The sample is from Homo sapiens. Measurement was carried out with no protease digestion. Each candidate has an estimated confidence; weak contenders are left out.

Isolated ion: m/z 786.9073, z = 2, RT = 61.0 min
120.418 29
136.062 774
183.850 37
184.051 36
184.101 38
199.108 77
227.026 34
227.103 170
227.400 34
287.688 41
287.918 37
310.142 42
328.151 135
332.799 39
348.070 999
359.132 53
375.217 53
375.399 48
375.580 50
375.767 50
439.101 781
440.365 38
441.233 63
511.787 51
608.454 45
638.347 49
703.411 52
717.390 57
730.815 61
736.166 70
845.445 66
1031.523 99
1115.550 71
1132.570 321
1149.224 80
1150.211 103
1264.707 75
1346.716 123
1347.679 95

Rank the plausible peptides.
PETITWQRVLDTN
Estimated confidence: 0.99
Other possibilities: none

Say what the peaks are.
  199.108 a(2)
  227.103 b(2)
  310.142 b(3)-H2O
  328.151 b(3)
  441.233 b(4)
  717.390 y(6)
  845.445 y(7)
  1031.523 y(8)
  1115.550 y(9)-NH3
  1132.570 y(9)
  1346.716 y(11)

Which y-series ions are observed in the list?
y6, y7, y8, y9 and y11.

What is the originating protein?
C-1-tetrahydrofolate synthase, cytoplasmic (MTHFD1, P11586), residues 525 to 537.